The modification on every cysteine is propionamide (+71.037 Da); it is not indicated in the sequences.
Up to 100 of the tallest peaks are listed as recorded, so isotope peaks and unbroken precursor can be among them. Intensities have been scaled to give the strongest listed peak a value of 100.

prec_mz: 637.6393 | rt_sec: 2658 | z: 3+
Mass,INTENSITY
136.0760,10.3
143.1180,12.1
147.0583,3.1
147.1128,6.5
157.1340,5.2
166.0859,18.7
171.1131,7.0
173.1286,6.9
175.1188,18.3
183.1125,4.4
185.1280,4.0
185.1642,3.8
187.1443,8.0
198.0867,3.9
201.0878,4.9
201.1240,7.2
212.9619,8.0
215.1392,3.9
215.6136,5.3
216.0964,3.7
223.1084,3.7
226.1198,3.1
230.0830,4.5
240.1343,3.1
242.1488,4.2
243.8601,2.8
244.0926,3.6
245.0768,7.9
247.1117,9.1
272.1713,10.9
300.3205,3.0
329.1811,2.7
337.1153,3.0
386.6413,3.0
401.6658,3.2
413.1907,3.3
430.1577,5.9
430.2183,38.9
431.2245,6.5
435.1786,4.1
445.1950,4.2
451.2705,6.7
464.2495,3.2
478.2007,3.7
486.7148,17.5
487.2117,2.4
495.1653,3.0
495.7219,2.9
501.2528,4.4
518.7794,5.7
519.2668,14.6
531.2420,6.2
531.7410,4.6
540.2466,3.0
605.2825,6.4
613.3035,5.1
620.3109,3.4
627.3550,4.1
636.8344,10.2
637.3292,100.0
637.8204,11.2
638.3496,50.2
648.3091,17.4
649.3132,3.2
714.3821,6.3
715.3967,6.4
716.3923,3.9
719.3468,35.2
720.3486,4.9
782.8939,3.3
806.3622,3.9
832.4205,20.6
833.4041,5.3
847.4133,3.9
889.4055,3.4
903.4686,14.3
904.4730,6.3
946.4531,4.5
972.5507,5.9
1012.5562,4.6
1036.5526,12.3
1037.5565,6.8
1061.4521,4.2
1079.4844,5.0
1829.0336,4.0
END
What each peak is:
ion	m/z
a2+	143.1180
b2+	171.1131
y1+	175.1188
y3-H2O+	430.2183
y3-H2O+ iso1	431.2245
y4-H2O+	501.2528
y4+	519.2668
b5+	605.2825
y5+	648.3091
y5+ iso1	649.3132
y6+	719.3468
y6+ iso1	720.3486
y8+	903.4686
y8+ iso1	904.4730
b10+	1079.4844
Proposed peptide: AVCM[Oxidation]LSNTTAIAEAW[Oxidation]AR, moderate
Measured neutral mass: 1909.896 Da

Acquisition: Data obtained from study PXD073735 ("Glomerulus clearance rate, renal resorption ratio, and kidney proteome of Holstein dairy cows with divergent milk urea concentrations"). Taxonomy: Bos taurus. Sample details: strain: German Holstein; material: kidney cortex and medulla; medium: total mixed ration, 15% crude protein. Cleavage enzyme: trypsin. Measured on Q Exactive HF.